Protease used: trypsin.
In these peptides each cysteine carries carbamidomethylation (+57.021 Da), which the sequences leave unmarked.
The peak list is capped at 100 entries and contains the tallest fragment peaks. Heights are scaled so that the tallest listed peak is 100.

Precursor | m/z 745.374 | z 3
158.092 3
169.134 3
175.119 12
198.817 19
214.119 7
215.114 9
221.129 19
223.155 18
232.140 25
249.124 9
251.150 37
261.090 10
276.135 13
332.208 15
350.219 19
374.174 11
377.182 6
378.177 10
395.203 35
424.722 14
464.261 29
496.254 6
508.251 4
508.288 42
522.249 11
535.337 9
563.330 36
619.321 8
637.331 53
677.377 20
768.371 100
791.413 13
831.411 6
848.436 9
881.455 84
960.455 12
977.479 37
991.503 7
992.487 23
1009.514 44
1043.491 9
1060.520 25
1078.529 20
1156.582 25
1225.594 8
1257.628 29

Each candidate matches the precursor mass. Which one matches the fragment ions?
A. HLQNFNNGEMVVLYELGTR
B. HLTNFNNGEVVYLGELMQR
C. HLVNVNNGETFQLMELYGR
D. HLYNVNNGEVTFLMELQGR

C
How many b and y ions match? 3 for A, 5 for B, 22 for C and 4 for D.

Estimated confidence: confident
Interpreted peaks: 158.092 = y_1-NH3; 175.119 = y_1; 214.119 = internal-VN; 215.114 = y_2-NH3; 221.129 = internal-TF-CO; 223.155 = a_2; 232.140 = y_2; 249.124 = internal-TF; 251.150 = b_2; 261.090 = internal-ME; 276.135 = internal-FQ; 332.208 = b_3-H2O; 350.219 = b_3; 374.174 = internal-LME; 377.182 = internal-TFQ; 378.177 = y_3-NH3; 395.203 = y_3; 424.722 = b_8++; 464.261 = b_4; 496.254 = y_8-H2O++; 508.288 = y_4; 535.337 = a_5; 563.330 = b_5; 619.321 = y_5-H2O; 637.331 = y_5; 677.377 = b_6; 768.371 = y_6; 791.413 = b_7; 831.411 = b_8-NH3; 848.436 = b_8; 881.455 = y_7; 960.455 = b_9-NH3; 977.479 = b_9; 991.503 = y_8-H2O; 992.487 = y_17++; 1009.514 = y_8; 1060.520 = b_10-H2O; 1078.529 = b_10; 1156.582 = y_9; 1225.594 = b_11; 1257.628 = y_10